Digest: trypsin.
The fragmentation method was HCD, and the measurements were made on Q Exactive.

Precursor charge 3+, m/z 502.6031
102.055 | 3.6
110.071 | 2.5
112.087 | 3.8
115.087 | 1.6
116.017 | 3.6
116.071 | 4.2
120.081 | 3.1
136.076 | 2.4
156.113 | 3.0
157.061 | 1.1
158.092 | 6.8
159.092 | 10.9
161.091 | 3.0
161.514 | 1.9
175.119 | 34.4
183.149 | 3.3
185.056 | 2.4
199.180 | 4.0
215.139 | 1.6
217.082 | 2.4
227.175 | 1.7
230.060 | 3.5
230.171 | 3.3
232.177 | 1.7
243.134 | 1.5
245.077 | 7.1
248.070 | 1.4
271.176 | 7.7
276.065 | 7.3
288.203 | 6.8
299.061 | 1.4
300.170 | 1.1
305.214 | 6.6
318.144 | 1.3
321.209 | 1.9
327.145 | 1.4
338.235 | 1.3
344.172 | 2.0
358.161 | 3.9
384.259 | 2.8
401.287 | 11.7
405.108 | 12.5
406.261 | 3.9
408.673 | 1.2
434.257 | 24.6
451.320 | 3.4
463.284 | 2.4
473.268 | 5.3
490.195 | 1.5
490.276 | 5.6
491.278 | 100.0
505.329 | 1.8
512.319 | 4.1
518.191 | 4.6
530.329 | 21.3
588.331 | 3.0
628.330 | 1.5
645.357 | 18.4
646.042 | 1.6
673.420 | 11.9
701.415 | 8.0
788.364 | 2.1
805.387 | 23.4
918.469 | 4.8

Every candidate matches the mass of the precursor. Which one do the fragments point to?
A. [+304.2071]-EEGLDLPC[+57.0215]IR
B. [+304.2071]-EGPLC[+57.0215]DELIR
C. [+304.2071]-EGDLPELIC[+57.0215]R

Answer: B
b and y ions matched in the spectrum: 3 for A, 11 for B and 3 for C.

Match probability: 0.99
Peaks accounted for: y(1) (175.119), y(2) (288.203), y(3) (401.287), y(4) (530.329), y(5) (645.357), y(6) (805.387), y(7) (918.469), b(1) (434.257), b(2) (491.278), b(3) (588.331), b(4) (701.415), y(1)-NH3 (158.092), y(2)-NH3 (271.176), y(3)-NH3 (384.259), y(4)-H2O (512.319), y(5)-NH3 (628.330), y(6)-NH3 (788.364), b(2)-H2O (473.268), a(1) (406.261), a(2) (463.284), a(4) (673.420), int(LI-CO) (199.180), int(EL-CO) (215.139), int(DE-CO) (217.082), int(LI) (227.175), int(EL) (243.134), int(DE) (245.077), int(C[+57.0215]D-CO) (248.070), int(C[+57.0215]D) (276.065), int(DEL) (358.161), int(C[+57.0215]DE) (405.108), int(LC[+57.0215]DE) (518.191), imm(E) (102.055), imm(R-NH3) (112.087), whole tag (305.214)